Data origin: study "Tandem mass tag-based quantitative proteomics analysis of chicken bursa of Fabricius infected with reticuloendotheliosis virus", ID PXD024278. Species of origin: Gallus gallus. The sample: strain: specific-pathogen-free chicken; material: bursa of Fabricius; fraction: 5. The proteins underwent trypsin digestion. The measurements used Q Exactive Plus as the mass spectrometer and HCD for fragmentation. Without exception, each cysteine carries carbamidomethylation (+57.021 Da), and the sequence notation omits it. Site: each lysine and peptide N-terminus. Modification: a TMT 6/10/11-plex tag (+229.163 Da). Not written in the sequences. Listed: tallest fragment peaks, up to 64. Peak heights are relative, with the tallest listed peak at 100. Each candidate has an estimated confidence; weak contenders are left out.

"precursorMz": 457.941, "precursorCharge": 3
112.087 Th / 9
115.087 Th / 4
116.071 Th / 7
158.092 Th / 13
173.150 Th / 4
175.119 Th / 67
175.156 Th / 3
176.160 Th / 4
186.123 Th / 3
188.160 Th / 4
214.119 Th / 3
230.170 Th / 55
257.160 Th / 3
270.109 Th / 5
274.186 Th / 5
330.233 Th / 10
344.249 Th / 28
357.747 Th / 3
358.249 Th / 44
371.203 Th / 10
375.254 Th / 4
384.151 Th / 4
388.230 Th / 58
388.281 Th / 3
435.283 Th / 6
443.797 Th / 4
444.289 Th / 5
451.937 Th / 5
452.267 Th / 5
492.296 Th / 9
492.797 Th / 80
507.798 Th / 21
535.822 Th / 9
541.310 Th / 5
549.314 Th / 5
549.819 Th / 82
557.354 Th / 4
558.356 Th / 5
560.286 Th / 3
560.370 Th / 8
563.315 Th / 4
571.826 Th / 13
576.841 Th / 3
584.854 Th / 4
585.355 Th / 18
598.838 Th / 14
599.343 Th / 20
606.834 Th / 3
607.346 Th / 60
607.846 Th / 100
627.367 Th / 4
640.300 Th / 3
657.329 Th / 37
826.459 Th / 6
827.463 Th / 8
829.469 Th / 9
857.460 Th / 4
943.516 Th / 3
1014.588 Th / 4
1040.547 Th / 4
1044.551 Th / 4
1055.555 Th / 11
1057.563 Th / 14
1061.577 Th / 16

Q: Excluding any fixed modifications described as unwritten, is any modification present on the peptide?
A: No modifications to list.

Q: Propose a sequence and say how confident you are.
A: QKPGDNVR
Certainty: 99%

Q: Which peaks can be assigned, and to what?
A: 112.087 imm(R-NH3) | 158.092 y1-NH3 | 175.119 y1 | 186.123 internal NV-CO | 214.119 internal NV | 230.170 whole tag | 257.160 y2-NH3 | 270.109 internal PGD | 274.186 y2 | 330.233 a1 | 358.249 b2++ | 371.203 y3-NH3 | 384.151 internal PGDN | 388.230 y3 | 435.283 b4++ | 451.937 prec-H2O+++ | 452.267 prec-NH3+++ | 492.797 b5++ | 507.798 y7++ | 541.310 b6-NH3++ | 549.819 b6++ | 627.367 internal KPGD | 640.300 y6-NH3 | 657.329 y6 | 1014.588 y7